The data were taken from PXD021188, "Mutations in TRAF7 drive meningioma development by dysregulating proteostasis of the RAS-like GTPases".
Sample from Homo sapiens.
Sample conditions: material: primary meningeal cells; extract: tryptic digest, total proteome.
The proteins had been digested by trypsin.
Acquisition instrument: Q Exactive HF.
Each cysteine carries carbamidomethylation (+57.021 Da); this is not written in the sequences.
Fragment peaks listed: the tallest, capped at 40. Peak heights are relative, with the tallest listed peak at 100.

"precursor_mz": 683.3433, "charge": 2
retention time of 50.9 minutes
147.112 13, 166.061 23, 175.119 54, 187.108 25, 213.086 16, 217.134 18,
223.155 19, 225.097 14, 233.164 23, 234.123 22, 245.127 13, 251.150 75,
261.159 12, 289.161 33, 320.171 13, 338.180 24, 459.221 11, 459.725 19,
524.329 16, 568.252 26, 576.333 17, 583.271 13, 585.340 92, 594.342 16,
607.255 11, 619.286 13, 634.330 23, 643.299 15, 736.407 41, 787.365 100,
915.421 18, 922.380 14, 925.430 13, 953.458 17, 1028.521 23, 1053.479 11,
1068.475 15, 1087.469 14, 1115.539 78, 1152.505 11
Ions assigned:
ion	m/z
y1	175.119
a2	223.155
b2	251.150
b3-18	320.171
b3	338.180
y6	787.365
y7	915.421
y9	1115.539
Sequence: LHSLQPHACFR (99%)
Elemental formula: C60H92N20O15S
Error: -3.8 ppm
Intensity explained: 37%
Cleavages seen: 5 of 10
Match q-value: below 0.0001
Observed mass: 1364.672 Da
Residues the ladder does not order: L1-H2, P6-F10